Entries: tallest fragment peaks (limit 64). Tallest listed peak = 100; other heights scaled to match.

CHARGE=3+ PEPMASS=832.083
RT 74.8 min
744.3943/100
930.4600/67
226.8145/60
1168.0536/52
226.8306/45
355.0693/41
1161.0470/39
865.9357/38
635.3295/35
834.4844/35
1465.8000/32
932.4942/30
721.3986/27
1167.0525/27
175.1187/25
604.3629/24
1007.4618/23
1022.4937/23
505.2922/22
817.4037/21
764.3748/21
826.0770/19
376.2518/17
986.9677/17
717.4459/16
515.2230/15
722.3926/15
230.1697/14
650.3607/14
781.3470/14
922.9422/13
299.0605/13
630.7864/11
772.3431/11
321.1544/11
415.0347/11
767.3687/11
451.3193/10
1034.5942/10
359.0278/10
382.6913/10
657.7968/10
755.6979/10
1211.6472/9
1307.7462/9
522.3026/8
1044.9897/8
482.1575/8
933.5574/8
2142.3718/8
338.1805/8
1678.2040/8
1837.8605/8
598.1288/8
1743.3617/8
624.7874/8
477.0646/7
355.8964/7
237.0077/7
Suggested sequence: [+304.2071]-TNDEAGDGTTTATVLAQAIYR + a sodium ion in place of a proton (+21.982 Da) (site open) (confidence 0.90)
Organism: Bdellovibrio bacteriovorus | Observed mass: 2493.227 Da
Annotation:
175.1187,y(1) +R
338.1805,y(2) +Y
522.3026,y(4) +AI
650.3607,y(5) +Q
721.3986,y(6) +A
834.4844,y(7) +L
933.5574,y(8) +V
1034.5942,y(9) +T
1307.7462,y(12) +TTA
1465.8000,y(14) +GT
865.9357,y(17) 2+ +AGD[+21.9819]
930.4600,y(18) 2+ +E
1044.9897,y(20) 2+ +ND
635.3295,b(3) +[+304.2071]-TND
764.3748,b(4) +E
321.1544,y(2)-NH3
817.4037,b(5)-H2O
826.0770,precursor-H2O 3+

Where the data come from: The digest was prepared with trypsin. Instrument: Orbitrap Fusion Lumos.